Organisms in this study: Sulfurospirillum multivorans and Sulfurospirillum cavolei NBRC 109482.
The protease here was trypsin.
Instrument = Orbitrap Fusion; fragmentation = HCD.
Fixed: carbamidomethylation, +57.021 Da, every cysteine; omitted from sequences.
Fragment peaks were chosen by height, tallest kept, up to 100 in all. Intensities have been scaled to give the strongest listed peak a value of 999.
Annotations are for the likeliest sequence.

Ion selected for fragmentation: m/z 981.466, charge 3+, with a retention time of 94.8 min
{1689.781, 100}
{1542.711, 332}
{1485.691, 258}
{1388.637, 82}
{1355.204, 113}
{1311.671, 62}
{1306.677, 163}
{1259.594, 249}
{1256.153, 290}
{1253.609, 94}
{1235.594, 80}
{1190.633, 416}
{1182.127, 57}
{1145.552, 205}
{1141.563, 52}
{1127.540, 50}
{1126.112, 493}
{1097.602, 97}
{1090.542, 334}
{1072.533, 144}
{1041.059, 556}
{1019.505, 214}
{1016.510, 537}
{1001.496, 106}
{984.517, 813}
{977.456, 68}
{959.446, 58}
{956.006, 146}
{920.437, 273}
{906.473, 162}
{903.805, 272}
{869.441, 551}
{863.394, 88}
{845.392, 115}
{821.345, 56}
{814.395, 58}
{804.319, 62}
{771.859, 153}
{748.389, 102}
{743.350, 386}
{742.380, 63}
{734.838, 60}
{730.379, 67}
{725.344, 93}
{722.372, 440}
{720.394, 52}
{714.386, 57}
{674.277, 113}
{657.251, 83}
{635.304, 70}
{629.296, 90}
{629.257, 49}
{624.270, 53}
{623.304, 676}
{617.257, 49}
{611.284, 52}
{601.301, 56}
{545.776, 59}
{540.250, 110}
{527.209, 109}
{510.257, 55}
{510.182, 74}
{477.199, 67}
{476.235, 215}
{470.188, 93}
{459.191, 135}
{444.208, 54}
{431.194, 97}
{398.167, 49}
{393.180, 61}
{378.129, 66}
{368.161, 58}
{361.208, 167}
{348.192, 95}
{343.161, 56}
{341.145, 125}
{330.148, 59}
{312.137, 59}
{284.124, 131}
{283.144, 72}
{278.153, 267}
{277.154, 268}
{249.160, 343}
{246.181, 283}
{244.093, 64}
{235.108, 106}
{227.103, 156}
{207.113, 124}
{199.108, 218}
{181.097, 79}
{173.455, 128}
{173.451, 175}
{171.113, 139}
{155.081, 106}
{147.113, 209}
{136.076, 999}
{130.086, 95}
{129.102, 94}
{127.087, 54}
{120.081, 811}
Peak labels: y1 +K 147.113; y2 +V 246.181; y3 +D 361.208; y4 +D 476.235; y5 +F 623.304; y6 +V 722.372; y7 +F 869.441; y8 +F 1016.510; y9 +E 1145.552; y10 +N 1259.594; y11 +E 1388.637; y12 +P 1485.691; y12++ 743.350; y13 +G 1542.711; y13++ 771.859; y14 +F 1689.781; y14++ 845.392; b2 +YL 277.154; b3 +A 348.192; b6 +ETG 635.304; b7 +L 748.389; b9 +GD 920.437; b10 +V 1019.505; b11 +A 1090.542; b12 +Y 1253.609; y1-H2O 129.102; y1-NH3 130.086; y9-H2O 1127.540; y12-NH3++ 734.838; b7-H2O 730.379; b10-H2O 1001.496; b11-H2O 1072.533; b12-H2O 1235.594; a2 249.160; a7 720.394; int GP-CO 127.087; int GP 155.081; int GL 171.113; int PE-CO 199.108; int PE 227.103; int EN 244.093; int GPE 284.124; int PEN 341.145; int GLGD 343.161; int YFG 368.161; int FDD 378.129; int GPEN 398.167; int FGPE 431.194; int PENE 470.188; int VFDD 477.199; int PENEF 617.257; immonium F 120.081; immonium Y 136.076
Best candidate: YLAETGLGDVAYFGPENEFFVFDDVK
Match confidence: almost certain
Chemical formula: C139H192N28O43
Calculated mass: 2941.3698 Da
Explained intensity: 62%
Backbone bonds with an ion: 21 of 25
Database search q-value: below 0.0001
Likely also present: FSPTMEGLLGVATLATGRPVYLEFDMK/3 at m/z 981.84, with b2 235.108; y2 278.153; y3 393.180; y4 540.250; b8 863.394; y9 1141.563